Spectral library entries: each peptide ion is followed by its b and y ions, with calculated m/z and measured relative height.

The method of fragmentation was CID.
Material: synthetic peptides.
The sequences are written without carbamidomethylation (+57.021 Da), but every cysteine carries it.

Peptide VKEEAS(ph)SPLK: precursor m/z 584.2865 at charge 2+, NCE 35
```
228.171 <110> b2+
260.197 <10> y2+
341.662 <10> y6++
357.250 <230> y3+
362.649 <60> b6++
444.282 <20> y4+
470.705 <30> y8++
486.256 <130> b4+
511.234 <40> b9++
534.752 <739> y9++
557.293 <999> b5+
611.280 <70> y5+
682.317 <130> y6+
724.291 <10> b6+
811.360 <100> y7+
940.402 <220> y8+
1021.460 <60> b9+
```

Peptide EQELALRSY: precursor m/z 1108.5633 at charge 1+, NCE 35
```
387.151 <50> b3+
425.214 <70> y3+
500.235 <10> b4+
538.298 <60> y4+
571.272 <80> b5+
609.336 <60> y5+
684.356 <70> b6+
722.420 <849> y6+
840.457 <420> b7+
851.462 <80> y7+
927.489 <480> b8+
979.521 <999> y8+
```

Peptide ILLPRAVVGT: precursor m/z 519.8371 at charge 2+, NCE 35
```
177.087 <50> y2+
227.175 <480> b2+
276.155 <50> y3+
301.685 <10> y6++
340.259 <300> b3+
350.211 <20> y7++
375.224 <40> y4+
382.263 <30> b7++
406.753 <270> y8++
431.797 <90> b8++
437.312 <50> b4+
446.261 <150> y5+
460.308 <180> b9++
463.295 <40> y9++
593.413 <30> b5+
602.362 <20> y6+
664.450 <50> b6+
699.415 <999> y7+
763.519 <230> b7+
812.499 <609> y8+
862.587 <290> b8+
919.609 <100> b9+
925.583 <40> y9+
```

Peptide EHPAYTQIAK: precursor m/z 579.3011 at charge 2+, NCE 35
```
267.109 <190> b2+
446.250 <90> y8++
459.293 <20> y4+
470.730 <60> b8++
506.248 <120> b9++
514.780 <50> y9++
560.340 <100> y5+
598.262 <10> b5+
699.310 <10> b6+
723.404 <60> y6+
794.441 <80> y7+
891.493 <999> y8+
940.452 <10> b8+
1011.489 <40> b9+
```

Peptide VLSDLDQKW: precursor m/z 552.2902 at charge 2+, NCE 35
```
205.097 <538> y1+
213.160 <230> b2+
300.192 <38> b3+
333.192 <154> y2+
415.219 <115> b4+
446.214 <38> y7++
450.245 <500> b8++
461.251 <154> y3+
502.756 <115> y8++
528.303 <192> b5+
576.278 <192> y4+
643.330 <115> b6+
689.362 <192> y5+
771.388 <269> b7+
804.389 <77> y6+
891.421 <922> y7+
899.483 <999> b8+
```

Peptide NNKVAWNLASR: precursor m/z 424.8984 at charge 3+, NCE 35
```
175.119 <40> y1+
223.640 <50> y4++
228.632 <40> b4++
229.093 <30> b2+
262.151 <240> y2+
264.150 <20> b5++
280.661 <90> y5++
333.188 <999> y3+
357.188 <360> b3+
373.701 <120> y6++
409.219 <110> y7++
414.212 <280> b7++
446.272 <330> y4+
456.257 <110> b4+
458.754 <280> y8++
470.754 <839> b8++
506.272 <80> b9++
522.801 <90> y9++
527.294 <70> b5+
560.315 <100> y5+
579.823 <60> y10++
713.373 <70> b6+
746.394 <20> y6+
827.416 <80> b7+
```

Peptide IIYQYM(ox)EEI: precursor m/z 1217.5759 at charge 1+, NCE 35
```
390.187 <20> y3+
518.297 <30> b4+
537.222 <70> y4+
681.361 <160> b5+
700.286 <250> y5+
828.344 <310> y6+
957.439 <480> b7+
991.408 <470> y7+
1086.481 <999> b8+
```

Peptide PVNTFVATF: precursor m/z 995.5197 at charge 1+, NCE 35
```
311.171 <107> b3+
412.219 <93> b4+
559.287 <360> b5+
584.308 <40> y5+
658.356 <932> b6+
685.356 <27> y6+
729.393 <919> b7+
799.398 <53> y7+
830.441 <999> b8+
```

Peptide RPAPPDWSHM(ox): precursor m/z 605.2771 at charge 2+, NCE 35
```
254.161 <158> b2+
303.112 <315> y2+
325.198 <158> b3+
390.144 <105> y3+
410.709 <53> b7++
522.754 <683> b9++
576.224 <579> y4+
634.331 <999> b6+
820.410 <263> b7+
885.356 <263> y7+
907.442 <526> b8+
956.393 <158> y8+
1044.501 <421> b9+
1053.446 <53> y9+
```

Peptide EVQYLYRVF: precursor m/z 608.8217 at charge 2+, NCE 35
```
229.118 <20> b2+
265.155 <140> y2+
357.177 <80> b3+
421.256 <519> y3+
476.748 <160> b7++
494.766 <170> y7++
520.240 <80> b4+
526.282 <999> b8++
544.300 <20> y8++
584.319 <689> y4+
633.324 <180> b5+
697.403 <270> y5+
796.388 <130> b6+
860.466 <300> y6+
952.489 <210> b7+
988.525 <90> y7+
1051.557 <240> b8+
```